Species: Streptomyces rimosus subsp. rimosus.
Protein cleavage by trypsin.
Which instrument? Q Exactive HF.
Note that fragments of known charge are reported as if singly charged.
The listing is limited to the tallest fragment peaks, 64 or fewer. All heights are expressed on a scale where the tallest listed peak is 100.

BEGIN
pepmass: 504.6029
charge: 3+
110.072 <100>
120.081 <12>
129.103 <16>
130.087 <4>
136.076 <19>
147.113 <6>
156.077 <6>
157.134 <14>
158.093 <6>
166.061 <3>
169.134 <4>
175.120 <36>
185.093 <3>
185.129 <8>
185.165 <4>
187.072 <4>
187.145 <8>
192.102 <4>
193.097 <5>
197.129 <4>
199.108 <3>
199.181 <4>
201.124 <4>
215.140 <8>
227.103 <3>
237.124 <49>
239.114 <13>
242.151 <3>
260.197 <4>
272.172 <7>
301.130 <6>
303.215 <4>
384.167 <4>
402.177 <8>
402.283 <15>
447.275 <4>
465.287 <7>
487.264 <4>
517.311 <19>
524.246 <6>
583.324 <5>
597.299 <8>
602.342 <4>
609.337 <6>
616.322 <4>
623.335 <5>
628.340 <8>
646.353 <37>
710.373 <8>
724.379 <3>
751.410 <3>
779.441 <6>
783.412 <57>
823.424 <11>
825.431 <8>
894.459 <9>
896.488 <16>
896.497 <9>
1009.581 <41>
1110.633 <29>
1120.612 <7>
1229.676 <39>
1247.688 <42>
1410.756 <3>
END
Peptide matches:
1. TYHTLLHEDVKR (firm)
Formula: C67H106N20O20
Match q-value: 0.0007
Organism: Streptomyces rimosus
Measured neutral mass: 1510.787 Da
What each peak is:
110.072,immonium H
136.076,immonium Y
158.093,y1-NH3
175.120,y1
187.145,int TL-CO
197.129,int TL-H2O
215.140,int TL
237.124,a2
239.114,int HT
301.130,int YH
303.215,y2
384.167,b3-H2O
402.177,b3
402.283,y3
465.287,int HTLL
517.311,y4
628.340,y5-H2O
646.353,y5
783.412,y6
896.497,y7
1009.581,y8
1110.633,y9
1229.676,y10-H2O
1247.688,y10
1410.756,y11